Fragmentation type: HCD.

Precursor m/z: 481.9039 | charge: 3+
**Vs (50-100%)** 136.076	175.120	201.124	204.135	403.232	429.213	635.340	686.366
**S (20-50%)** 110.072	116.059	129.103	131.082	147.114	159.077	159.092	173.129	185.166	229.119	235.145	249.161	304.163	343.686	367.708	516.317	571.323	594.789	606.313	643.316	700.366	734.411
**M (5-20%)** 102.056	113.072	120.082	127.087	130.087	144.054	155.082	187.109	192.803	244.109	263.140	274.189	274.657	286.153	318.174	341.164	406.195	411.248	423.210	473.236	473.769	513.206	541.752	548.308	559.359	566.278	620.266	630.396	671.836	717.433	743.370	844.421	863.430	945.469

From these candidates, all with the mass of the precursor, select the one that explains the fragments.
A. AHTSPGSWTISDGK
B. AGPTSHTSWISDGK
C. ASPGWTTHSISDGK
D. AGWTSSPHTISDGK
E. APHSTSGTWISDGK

C fits best. Looking at matched b and y ions, we get 3 for A, 3 for B, 12 for C, 3 for D and 4 for E.

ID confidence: 99%
Peak annotations: y2 at 204.135; y12^3 at 429.213; a2 at 131.082; y11^2 at 594.789; y1-H2O at 129.103; y12^2 at 643.316; Imm-H at 110.072; b2 at 159.077; y6 at 606.313; Imm-W at 159.092; y1 at 147.114; y1-NH3 at 130.087; y9 at 945.469; y10^2 at 566.278; y2-NH3 at 187.109; y4 at 406.195; y7 at 743.370; y9^2 at 473.236; y8 at 844.421; internal PGW at 341.164